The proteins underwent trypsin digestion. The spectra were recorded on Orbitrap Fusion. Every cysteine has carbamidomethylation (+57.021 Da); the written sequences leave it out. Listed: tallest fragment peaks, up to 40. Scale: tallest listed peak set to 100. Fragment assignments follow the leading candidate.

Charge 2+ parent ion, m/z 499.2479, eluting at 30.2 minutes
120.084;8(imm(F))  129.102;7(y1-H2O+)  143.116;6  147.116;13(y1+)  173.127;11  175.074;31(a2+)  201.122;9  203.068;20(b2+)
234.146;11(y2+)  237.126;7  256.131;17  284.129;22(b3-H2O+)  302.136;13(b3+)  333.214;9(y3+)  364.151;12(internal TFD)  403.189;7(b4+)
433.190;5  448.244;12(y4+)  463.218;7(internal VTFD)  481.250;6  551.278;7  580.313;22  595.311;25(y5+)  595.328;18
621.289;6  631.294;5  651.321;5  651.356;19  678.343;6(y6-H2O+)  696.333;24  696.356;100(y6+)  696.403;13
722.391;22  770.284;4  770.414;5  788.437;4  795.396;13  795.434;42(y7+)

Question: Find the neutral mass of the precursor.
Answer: Evaluating 2 × (m/z − 1.00728) gives 996.481 Da.

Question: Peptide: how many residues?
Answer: 9 amino acid residues.

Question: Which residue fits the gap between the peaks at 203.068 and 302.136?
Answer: The gap is 99.068, which matches valine (V), residue mass 99.068.

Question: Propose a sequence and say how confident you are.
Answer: DSVTFDVSK
Chance of being right: 0.99

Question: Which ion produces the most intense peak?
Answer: m/z 696.356 is due to y6+, that is, the last 6 residues (TFDVSK), charge 1+.

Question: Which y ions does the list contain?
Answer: y1, y2, y3, y4, y5, y6 and y7.

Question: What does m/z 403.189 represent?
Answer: m/z 403.189 represents b4+, namely the first 4 residues (DSVT), charge 1+.

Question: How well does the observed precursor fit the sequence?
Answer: m/z (calc) = 499.2455; error = +4.9 ppm.